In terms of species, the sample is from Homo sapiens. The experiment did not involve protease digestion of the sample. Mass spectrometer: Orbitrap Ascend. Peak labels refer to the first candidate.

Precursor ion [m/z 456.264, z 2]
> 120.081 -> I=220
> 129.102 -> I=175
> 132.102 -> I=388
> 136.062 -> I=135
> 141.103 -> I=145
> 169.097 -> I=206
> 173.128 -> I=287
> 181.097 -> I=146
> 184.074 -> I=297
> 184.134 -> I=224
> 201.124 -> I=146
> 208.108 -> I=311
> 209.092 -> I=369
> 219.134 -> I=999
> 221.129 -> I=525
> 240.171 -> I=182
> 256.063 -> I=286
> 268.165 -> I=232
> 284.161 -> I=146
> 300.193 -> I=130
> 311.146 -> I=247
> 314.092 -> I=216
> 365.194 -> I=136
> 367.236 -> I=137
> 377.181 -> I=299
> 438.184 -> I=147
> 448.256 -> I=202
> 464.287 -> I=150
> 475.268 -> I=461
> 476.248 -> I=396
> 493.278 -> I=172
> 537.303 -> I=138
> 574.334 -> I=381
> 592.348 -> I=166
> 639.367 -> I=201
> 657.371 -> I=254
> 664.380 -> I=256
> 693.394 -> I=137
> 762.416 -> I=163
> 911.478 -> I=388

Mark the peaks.
132.102: y1; 219.134: y2; 493.278: b5; 592.348: b6; 693.394: b7; 201.124: y2-H2O; 208.108: b2-H2O; 209.092: b2-NH3; 377.181: b4-NH3; 475.268: b5-H2O; 476.248: b5-NH3; 574.334: b6-H2O; 762.416: b8-H2O; 141.103: int(PA-CO); 169.097: int(PA); 268.165: int(PAV); 300.193: int(VVT); 367.236: int(PAVV); 464.287: int(PPAVV)

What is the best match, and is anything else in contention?
QPPAVVTSL
Estimated confidence: 0.99

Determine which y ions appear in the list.
y1 and y2.

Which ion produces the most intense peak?
The ion y2 gives the peak at m/z 219.134; it corresponds to the last 2 residues (SL), charge 1+.